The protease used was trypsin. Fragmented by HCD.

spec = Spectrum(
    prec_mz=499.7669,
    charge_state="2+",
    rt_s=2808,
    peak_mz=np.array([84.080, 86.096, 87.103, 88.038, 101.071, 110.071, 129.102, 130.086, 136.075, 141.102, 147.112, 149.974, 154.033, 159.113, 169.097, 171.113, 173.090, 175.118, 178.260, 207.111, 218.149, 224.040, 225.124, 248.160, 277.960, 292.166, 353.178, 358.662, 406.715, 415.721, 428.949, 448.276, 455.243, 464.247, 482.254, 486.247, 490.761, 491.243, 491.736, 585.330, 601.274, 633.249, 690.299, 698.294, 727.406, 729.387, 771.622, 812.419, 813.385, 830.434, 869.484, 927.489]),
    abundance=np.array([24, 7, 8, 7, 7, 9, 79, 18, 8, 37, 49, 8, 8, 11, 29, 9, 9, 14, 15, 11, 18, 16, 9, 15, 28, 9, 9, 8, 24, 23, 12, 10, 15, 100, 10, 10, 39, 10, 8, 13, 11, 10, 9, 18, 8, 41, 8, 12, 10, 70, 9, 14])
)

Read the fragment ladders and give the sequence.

The precursor at m/z 499.7669, charge 2+, has a neutral mass of 997.519 Da.

With water plus a proton (19.018) as the starting point, the y ladder from the C-terminus reads:
y1 147.112: +128.094 = K
y2 248.160: +101.048 = T
y4 448.276: +200.116 = possibly L/I + S, or T + V (order not shown)
y5 585.330: +137.054 = H
y7 729.387: +144.057 = possibly G + S (order not shown)
y8 830.434: +101.047 = T
y9 927.489: +97.055 = P
The last y ion falls 71.04 short of MH+, which corresponds to A

So far the sequence reads APT[144.057 Da]H[200.116 Da]TK, with masses in place of the unread parts.

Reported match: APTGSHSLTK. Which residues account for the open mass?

144.057: GS, 144.053 by calculation
200.116: SL, 200.116 by calculation
Calculated mass 997.519 Da; observed 997.519 Da.

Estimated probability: 99%
What each peak is: y1 at 147.112 | y2 at 248.160 | y4 at 448.276 | y5 at 585.330 | y7 at 729.387 | y8 at 830.434 | y8^2 at 415.721 | y9 at 927.489 | y9^2 at 464.247 | b2 at 169.097 | y1-H2O at 129.102 | y1-NH3 at 130.086 | y8-H2O at 812.419 | y8-H2O^2 at 406.715 | y9-H2O^2 at 455.243 | a2 at 141.102 | prec-H2O^2 at 490.761 | imm(K-NH3) at 84.080 | imm(L/I) at 86.096 | imm(H) at 110.071